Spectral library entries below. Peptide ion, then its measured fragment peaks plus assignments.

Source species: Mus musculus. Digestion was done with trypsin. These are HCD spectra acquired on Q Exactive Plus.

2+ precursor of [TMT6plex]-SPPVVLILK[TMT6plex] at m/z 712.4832
110.0712=0.083
120.0806=0.122
173.1489=0.083
175.1183=0.085
176.1589=0.081
197.1278=0.105
230.1693=1.000 cleaved tag
248.1797=0.282
289.2061=0.265 a1
294.1802=0.152 int PPV
296.1959=0.092 int PVV
301.2062=0.088
317.2009=0.495 b1
331.1414=0.421
349.1519=0.308
358.2270=0.156
376.2742=0.392 y1
377.1474=0.070
393.2481=0.178 int PPVV
443.3157=0.124
467.2246=0.107
471.3113=0.273
489.3579=0.402 y2
506.3318=0.158 int PPVVL
514.3531=0.323
516.7582=0.111
540.3332=0.094
554.3867=0.358 y8^2+
590.2925=0.148
602.4417=0.201 y3
610.3744=0.102 b4
640.8154=0.116
704.8448=0.115
709.4432=0.086 b5
715.5247=0.184 y4
814.5920=0.133 y5
822.5245=0.106 b6
935.6055=0.069 b7
1010.7171=0.075 y7
1107.7654=0.183 y8
Certainty: almost certain, 99%

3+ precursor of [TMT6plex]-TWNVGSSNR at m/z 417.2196
110.0713=0.100
141.1016=0.118
149.0870=0.078
158.0919=0.117 y1-NH3
159.0910=0.091 imm W
175.1185=0.378 y1
176.1590=0.099
211.0861=0.121
230.1694=0.518 cleaved tag
245.1540=0.620
248.1799=0.335
255.1080=0.079
259.1517=0.086
272.1343=0.113 y2-NH3
293.6622=0.099
301.2422=0.100
303.2215=0.136 a1
318.6683=0.079
329.2376=0.173
330.7357=0.118
331.2167=0.499 b1
342.1402=0.090
348.2433=0.083
356.0344=0.081
376.1927=0.202 y3
391.2863=0.077
442.3216=0.077
463.2248=0.302 y4
489.3022=0.098 a2
502.2382=0.177 y5-H2O
502.2761=0.152
504.3704=0.081
517.2959=0.403 b2
520.2458=1.000 y5
588.4260=0.181
590.4019=0.089
603.3433=0.209 a3
619.3130=0.088 y6
631.3381=0.770 b3
660.4633=0.085
Certainty: almost certain, 99%

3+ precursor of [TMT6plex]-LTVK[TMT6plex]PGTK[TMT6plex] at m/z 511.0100
110.0712=1.000
188.1590=0.072
223.1543=0.087
230.1693=0.857 cleaved tag
248.1797=0.143
251.1487=0.086
315.2581=0.109 a1
343.2530=0.121 b1
363.2453=0.093 y6^3+
376.2741=0.404 y1
436.8180=0.061
441.2361=0.133
444.3003=0.098 b2
450.8159=0.139 b4^2+
459.2369=0.067
473.2346=0.072
475.3421=0.466
490.2994=0.084
490.6332=0.104
494.8281=0.078 y5^2+
544.3663=0.052 y6^2+
587.3796=0.051
588.4260=0.328
594.8870=0.098 y7^2+
595.3885=0.100 y7^2+ isotope
631.3223=0.219
631.3951=0.388 y4
651.4274=0.072
651.9296=0.089
686.9475=0.119
687.4468=0.295
687.9476=0.385
695.3207=0.103
716.4111=0.107
725.4839=0.059
743.4985=0.061
744.4047=0.229
745.5084=0.066
808.4026=0.118
1216.7563=0.051
Certainty: almost certain, 99%

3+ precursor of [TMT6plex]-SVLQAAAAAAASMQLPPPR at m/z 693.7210
107.9668=0.058
143.0810=0.110
175.1184=0.127 y1
214.1178=0.106 int AAA
230.1693=0.141 cleaved tag
248.1798=0.103
260.1052=0.067
272.1706=0.091 y2
287.1906=0.099
309.1907=0.066
315.1763=0.099
329.2089=0.378
352.1964=0.132 y3-NH3
364.7274=0.860
369.2229=0.199 y3
372.2792=0.134
400.2458=1.000
400.2740=0.275
416.2694=0.102 b2
435.7643=0.869
449.2487=0.152 y4-NH3
466.2756=0.935 y4
471.2829=0.533
506.8014=0.255
529.3531=0.181 b3
542.3199=0.089
563.2852=0.058
579.3583=0.105 y5
580.3633=0.372
657.4108=0.280 b4
707.4175=0.081 y6
728.4472=0.257 b5
799.4847=0.160 b6
838.4572=0.056 y7
870.5209=0.128 b7
925.4875=0.171 y8
941.5562=0.096 b8
996.5244=0.156 y9
1067.5615=0.101 y10
1138.5981=0.067 y11
Certainty: almost certain, 99%